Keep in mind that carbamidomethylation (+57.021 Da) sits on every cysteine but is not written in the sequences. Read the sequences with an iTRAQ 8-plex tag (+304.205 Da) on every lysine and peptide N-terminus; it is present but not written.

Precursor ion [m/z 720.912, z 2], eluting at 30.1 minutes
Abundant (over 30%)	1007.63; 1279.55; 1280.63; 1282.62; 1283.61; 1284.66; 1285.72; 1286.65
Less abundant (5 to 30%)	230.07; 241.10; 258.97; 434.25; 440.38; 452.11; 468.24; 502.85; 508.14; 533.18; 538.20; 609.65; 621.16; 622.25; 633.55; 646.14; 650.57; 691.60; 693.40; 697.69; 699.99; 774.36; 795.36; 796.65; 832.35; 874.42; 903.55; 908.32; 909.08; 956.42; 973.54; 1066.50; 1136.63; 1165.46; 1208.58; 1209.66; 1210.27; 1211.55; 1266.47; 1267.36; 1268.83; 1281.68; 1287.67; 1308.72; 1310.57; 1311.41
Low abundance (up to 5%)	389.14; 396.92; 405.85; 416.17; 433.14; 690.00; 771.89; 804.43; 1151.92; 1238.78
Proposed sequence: EVIWAYVTR (confidence 99%)
Backbone bonds with an ion: 8 of 8; Protein: Ferulic acid decarboxylase 1 (FDC1, Q03034); Measured neutral mass: 1439.809 Da; Order taken from the database: none
Fragment ions:
538.20 y4
795.36 y6
908.32 y7
1007.63 y8
434.25 b1
533.18 b2
646.14 b3
832.35 b4
903.55 b5
1066.50 b6
1165.46 b7
1266.47 b8
258.97 y2-NH3
804.43 a4
1267.36 b8 isotope

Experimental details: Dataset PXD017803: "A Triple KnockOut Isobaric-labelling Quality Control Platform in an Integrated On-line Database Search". The sample analysed here came from Saccharomyces cerevisiae. Digestion was done with trypsin. Fragmented by CID. Fragments were measured at unit resolution, so match them within 0.5 m/z.